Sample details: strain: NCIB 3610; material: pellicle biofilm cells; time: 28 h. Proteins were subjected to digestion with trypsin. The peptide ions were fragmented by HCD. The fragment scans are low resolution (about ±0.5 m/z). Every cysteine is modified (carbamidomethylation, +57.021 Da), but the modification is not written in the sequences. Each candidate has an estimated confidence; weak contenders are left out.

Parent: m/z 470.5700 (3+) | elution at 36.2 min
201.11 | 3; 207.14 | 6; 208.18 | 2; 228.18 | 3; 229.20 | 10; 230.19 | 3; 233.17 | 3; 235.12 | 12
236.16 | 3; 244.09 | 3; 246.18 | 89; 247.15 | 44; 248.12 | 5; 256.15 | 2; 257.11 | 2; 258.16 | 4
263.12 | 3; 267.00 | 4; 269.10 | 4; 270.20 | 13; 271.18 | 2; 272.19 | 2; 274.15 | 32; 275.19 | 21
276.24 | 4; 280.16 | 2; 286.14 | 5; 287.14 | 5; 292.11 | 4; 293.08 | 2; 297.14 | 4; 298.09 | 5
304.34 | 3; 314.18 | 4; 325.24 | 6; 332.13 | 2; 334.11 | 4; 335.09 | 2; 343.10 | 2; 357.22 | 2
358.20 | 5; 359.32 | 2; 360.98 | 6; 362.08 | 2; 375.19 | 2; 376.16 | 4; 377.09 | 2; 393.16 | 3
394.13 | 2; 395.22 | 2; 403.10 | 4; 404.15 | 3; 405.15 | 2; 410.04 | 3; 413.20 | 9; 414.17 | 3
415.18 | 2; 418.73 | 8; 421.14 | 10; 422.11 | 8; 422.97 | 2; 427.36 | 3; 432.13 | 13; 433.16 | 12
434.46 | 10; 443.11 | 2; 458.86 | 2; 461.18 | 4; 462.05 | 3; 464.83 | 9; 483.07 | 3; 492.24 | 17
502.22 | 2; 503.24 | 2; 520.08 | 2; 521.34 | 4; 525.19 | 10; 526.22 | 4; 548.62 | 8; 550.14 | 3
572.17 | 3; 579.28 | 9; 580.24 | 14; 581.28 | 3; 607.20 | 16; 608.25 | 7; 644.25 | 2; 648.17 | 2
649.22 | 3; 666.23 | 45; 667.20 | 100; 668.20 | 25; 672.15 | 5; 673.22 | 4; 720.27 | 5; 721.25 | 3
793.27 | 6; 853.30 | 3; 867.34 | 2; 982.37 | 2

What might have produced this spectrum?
{"QWIDFIGHHEK": "99%"}

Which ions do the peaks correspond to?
{"a2": 287.14, "y3": 413.20, "y3+i": 414.17, "y7^2": 434.46, "precursor-H2O^3": 464.83, "y8^2": 492.24, "b4-H2O": 525.19, "y9^2": 548.62, "y5": 607.20, "y5+i": 608.25}

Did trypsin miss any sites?
No, none.

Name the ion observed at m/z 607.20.
m/z: 607.20 | Ion: y5 | Description: the last 5 residues (GHHEK), charge 1+

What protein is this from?
Uncharacterized protein YuaE (yuaE, O32078), residues 136 to 146.